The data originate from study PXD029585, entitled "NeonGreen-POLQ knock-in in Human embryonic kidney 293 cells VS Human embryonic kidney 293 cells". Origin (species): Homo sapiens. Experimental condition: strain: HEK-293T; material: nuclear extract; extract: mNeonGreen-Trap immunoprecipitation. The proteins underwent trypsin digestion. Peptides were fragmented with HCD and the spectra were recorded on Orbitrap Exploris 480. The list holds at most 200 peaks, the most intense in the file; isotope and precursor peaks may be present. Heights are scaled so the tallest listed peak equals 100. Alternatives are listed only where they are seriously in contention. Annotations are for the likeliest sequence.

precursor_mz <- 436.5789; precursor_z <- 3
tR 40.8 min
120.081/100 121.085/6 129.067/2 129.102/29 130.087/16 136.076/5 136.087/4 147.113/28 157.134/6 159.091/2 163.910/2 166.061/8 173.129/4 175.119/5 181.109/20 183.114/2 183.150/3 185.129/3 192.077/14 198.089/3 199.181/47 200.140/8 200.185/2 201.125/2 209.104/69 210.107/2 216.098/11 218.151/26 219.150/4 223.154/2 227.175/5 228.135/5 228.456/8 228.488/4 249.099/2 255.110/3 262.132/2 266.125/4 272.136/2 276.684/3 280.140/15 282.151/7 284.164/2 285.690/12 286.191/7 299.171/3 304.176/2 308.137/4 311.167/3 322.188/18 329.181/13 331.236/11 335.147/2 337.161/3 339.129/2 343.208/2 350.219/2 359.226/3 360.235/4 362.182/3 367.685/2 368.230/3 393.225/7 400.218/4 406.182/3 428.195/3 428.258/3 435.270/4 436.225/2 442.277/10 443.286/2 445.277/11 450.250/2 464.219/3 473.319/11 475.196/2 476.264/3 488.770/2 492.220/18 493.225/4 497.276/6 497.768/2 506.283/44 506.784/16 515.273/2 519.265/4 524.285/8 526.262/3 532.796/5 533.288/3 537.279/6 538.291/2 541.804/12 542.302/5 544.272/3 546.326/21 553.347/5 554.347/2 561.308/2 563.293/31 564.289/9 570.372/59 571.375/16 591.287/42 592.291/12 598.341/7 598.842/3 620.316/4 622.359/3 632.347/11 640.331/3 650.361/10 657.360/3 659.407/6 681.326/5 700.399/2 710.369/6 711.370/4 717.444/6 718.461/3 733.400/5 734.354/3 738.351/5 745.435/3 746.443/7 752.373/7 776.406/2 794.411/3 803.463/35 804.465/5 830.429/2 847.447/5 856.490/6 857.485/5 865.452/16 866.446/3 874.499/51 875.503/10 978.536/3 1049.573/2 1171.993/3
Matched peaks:
  147.113 y1
  360.235 y3
  473.319 y4
  570.372 y5
  285.690 y5++
  717.444 y6
  359.226 y6++
  272.136 b2
  492.220 b4
  591.287 b5
  738.351 b6
  129.102 y1-H2O
  130.087 y1-NH3
  343.208 y3-NH3
  553.347 y5-NH3
  255.110 b2-NH3
  475.196 b4-NH3
  563.293 a5
  476.264 internal-RYGV
  120.081 immonium F
  136.076 immonium Y
  121.085 immonium F iso1
  286.191 y5++ iso1
  493.225 b4 iso1
  554.347 y5-NH3 iso1
  571.375 y5 iso1
  592.291 b5 iso1
Peptide call: DRYGVFPLRGK (almost certain)
Chemical formula: C60H94N18O15 | Calculated mass: 1306.7146 Da | Intensity explained: 34% | Backbone bonds with an ion: 7 of 10 | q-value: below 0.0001 | Protein: DNA topoisomerase 2-beta (TOP2B, Q02880) | Residues: 500-510 | Taxon: Homo sapiens | Precursor neutral mass: 1306.715 Da | Order taken from the database: D1-R2, Y3-G4, R9-G10
Probable co-eluting peptide: LIAHAGSLTNLAK/3 at m/z 436.93, with y2 218.151, b2 227.175, y3 331.236, b4 435.270, y4 445.277, y5 546.326, b7 650.361, y6 659.407, y7 746.443, y8 803.463, y9 874.499, b10 978.536